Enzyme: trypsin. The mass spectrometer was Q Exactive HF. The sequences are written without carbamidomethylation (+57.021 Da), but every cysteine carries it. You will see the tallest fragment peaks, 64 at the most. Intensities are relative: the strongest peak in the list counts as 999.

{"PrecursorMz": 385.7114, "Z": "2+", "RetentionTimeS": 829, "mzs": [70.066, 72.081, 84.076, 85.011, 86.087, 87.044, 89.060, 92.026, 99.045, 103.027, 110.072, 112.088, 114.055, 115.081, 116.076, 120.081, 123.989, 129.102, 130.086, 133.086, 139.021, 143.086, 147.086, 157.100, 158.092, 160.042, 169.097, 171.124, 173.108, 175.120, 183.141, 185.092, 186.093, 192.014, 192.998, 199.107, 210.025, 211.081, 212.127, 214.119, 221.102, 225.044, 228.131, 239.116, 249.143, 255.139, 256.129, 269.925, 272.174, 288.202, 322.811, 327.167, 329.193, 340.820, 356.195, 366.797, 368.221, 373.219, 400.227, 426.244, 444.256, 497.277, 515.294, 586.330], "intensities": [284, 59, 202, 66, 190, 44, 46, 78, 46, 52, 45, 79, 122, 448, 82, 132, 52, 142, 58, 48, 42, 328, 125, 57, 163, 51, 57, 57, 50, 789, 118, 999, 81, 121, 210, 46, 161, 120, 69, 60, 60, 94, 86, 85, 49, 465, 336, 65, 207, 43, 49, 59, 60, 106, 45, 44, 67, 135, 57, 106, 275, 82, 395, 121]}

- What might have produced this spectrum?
  (ac)-AAAAATPR
Match confidence: very strong, 99%
Lower-ranked matches: none

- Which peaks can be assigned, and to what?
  [(70.066, "imm. P"), (112.088, "imm. R-NH3"), (114.055, "b1"), (157.100, "a2"), (158.092, "y1-NH3"), (175.120, "y1"), (185.092, "b2"), (199.107, "int(TP)"), (214.119, "y4-NH3^2"), (228.131, "a3"), (249.143, "y5-H2O^2"), (256.129, "b3"), (272.174, "y2"), (327.167, "b4"), (356.195, "y3-NH3"), (373.219, "y3"), (426.244, "y4-H2O"), (444.256, "y4"), (497.277, "y5-H2O"), (515.294, "y5"), (586.330, "y6")]

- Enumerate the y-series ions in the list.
  y1, y2, y3, y4, y5 and y6.